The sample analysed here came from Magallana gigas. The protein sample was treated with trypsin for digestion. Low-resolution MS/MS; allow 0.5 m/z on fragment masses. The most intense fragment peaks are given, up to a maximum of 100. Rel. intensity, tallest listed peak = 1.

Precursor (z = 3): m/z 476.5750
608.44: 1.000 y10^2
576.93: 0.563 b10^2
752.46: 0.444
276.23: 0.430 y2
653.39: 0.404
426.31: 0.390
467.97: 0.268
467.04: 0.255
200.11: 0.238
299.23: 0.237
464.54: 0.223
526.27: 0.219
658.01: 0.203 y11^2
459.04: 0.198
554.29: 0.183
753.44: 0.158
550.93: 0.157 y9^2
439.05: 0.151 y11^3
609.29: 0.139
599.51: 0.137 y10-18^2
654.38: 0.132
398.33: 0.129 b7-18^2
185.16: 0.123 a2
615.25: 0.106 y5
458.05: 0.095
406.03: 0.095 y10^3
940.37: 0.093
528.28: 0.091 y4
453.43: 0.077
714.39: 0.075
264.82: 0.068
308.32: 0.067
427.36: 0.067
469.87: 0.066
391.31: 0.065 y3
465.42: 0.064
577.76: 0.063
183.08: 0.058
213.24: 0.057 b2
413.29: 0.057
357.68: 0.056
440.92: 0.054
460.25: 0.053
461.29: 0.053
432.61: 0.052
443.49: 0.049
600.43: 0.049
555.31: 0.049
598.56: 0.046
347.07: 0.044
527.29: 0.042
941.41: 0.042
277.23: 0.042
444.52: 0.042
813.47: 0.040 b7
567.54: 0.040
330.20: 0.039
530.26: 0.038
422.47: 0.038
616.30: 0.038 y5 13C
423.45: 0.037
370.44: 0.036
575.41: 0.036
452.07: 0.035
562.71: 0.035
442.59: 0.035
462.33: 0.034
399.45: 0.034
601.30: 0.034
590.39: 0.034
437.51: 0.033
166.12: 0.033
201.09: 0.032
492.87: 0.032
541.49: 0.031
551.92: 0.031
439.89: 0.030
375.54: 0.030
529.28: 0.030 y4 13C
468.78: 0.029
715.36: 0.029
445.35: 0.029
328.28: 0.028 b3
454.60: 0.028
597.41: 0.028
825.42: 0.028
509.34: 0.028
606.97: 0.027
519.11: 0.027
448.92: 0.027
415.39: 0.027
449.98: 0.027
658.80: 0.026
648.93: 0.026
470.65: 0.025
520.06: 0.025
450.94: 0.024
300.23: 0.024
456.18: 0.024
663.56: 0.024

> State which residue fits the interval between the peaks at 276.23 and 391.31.
Subtraction gives 115.08, which matches the residue mass of aspartate (D) (115.03).

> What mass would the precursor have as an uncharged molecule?
1426.703 Da. Working: subtract the proton mass 1.00728 from the m/z, then multiply by 3.

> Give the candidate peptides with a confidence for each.
LVDKEEVSHDTR (near certain, 99%)

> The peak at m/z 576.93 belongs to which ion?
At m/z 576.93 the ion is b10^2, which denotes the first 10 residues (LVDKEEVSHD), charge 2+.

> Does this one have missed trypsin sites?
1: after K4.